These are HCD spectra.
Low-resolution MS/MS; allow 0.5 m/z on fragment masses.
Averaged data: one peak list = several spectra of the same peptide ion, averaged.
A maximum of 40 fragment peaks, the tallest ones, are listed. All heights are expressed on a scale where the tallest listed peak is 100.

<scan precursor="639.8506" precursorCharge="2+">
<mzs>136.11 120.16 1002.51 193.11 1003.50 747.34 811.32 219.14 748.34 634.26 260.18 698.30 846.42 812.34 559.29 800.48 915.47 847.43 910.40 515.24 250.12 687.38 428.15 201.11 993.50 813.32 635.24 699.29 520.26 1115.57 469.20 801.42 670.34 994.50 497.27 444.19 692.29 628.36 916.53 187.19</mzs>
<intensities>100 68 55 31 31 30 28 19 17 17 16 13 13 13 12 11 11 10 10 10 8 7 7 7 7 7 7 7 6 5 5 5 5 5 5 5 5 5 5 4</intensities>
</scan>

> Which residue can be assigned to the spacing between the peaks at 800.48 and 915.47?
Between the peaks lies a gap of 114.99, matching aspartate (D), for which the residue mass is 115.03.

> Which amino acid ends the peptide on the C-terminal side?
That is lysine (K).

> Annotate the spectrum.
y2 (260.18), y5 (559.29), y6 (687.38), y7 (800.48), y8 (915.47), y9 (1002.51), y6-NH3 (670.34), a6 (692.29), y7 M+1 (801.42), y8 M+1 (916.53), y9 M+1 (1003.50)

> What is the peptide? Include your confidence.
YLSDLQALDLK 99%

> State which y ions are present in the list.
y2, y5, y6, y7, y8 and y9.

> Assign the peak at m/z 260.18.
The m/z 260.18 peak is y2, meaning the last 2 residues (LK), charge 1+.